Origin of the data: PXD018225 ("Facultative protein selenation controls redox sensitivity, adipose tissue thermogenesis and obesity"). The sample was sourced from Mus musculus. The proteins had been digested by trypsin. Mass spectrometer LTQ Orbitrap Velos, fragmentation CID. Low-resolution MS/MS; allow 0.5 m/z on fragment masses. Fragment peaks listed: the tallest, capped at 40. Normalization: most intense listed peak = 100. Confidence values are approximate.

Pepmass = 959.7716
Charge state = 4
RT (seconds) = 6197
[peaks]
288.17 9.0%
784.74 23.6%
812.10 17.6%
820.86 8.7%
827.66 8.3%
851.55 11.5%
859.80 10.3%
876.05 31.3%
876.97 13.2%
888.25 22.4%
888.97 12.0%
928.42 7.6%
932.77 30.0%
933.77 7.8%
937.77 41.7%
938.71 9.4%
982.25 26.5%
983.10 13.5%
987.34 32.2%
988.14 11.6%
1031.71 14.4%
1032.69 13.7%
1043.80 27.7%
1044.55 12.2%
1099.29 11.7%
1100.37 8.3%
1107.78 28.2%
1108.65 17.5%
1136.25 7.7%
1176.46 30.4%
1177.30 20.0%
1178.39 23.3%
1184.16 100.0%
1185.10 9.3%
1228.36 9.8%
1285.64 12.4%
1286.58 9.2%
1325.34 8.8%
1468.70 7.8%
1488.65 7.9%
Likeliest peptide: (tmt)-VLQQETEIDSIHQLVVGATENIK(tmt)EGNEDIR
Posterior probability: 0.90
Mods: a TMT 6/10/11-plex tag on the N-terminus and a TMT 6/10/11-plex tag on K23; Chemical formula: C159[13C]8H277N43[15N]2O57; Precursor error: +5.3 ppm; Intensity explained: 54%; Bond coverage: 10 of 29; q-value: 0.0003; From protein: Syntaxin-18 (Stx18, Q8VDS8); Protein positions: 273-302; Precursor neutral mass: 3835.057 Da; Stretches of unproven order: V1-E5, T6-D9, S10-I11, A18-D28, I29-R30
Annotation:
* 288.17 = y2
* 784.74 = y19³⁺
* 812.10 = b12²⁺
* 827.66 = b5
* 851.55 = y21³⁺
* 859.80 = y13²⁺
* 876.05 = b13²⁺
* 888.25 = y14²⁺
* 932.77 = b14²⁺
* 937.77 = y15²⁺
* 982.25 = b15²⁺
* 987.34 = y16²⁺
* 1031.71 = b16²⁺
* 1043.80 = y17²⁺
* 1107.78 = y18²⁺
* 1176.46 = y19²⁺
* 1285.64 = b9
* 1286.58 = b9 iso1
* 1468.70 = b11-NH3